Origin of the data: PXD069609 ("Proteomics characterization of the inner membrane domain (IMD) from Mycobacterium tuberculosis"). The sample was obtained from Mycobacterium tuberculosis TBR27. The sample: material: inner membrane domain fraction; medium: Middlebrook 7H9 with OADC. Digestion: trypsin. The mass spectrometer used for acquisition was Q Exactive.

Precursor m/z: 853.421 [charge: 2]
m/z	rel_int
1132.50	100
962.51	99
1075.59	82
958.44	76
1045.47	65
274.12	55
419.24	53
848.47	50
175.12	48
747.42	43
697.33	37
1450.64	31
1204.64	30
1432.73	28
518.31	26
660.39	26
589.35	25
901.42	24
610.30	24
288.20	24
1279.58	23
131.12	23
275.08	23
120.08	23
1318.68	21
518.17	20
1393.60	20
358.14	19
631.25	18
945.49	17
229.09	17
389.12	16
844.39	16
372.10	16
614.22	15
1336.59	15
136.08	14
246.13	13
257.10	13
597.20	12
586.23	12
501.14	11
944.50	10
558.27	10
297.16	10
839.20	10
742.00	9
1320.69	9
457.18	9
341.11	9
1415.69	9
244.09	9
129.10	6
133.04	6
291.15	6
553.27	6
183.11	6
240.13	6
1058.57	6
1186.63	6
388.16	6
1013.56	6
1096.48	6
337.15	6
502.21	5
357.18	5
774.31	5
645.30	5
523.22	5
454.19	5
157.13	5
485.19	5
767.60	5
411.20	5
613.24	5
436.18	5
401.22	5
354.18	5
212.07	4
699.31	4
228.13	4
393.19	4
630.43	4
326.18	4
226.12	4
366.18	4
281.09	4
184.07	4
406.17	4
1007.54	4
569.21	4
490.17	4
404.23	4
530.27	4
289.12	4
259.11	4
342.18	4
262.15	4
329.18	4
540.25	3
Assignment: IC(+57.02)NNELNTSAAVMLR (almost certain, 99%)
Mods: carbamidomethylation on C2 | Matched intensity: 51% | Bonds covered: 13 of 14 | Measured neutral mass: 1704.827 Da | Order not fixed by the main ion series: I1-C2
Assignments: 175.12 y1, 288.20 y2, 419.24 y3, 518.31 y4, 589.35 y5, 660.39 y6, 747.42 y7, 848.47 y8, 962.51 y9, 1075.59 y10, 1204.64 y11, 1318.68 y12, 1432.73 y13, 274.12 b2, 388.16 b3, 502.21 b4, 631.25 b5, 944.50 y9-18, 945.49 y9-17, 1058.57 y10-17, 1186.63 y11-18, 1415.69 y13-17, 485.19 b4-17, 613.24 b5-18, 614.22 b5-17, 246.13 a2, 228.13 internal LN, 229.09 internal NN, 244.09 internal NE, 275.08 internal C(+57.02)N, 329.18 internal LNT, 357.18 internal NEL, 358.14 internal NNE, 389.12 internal C(+57.02)NN, 518.17 internal C(+57.02)NNE, 133.04 imm(C(cam))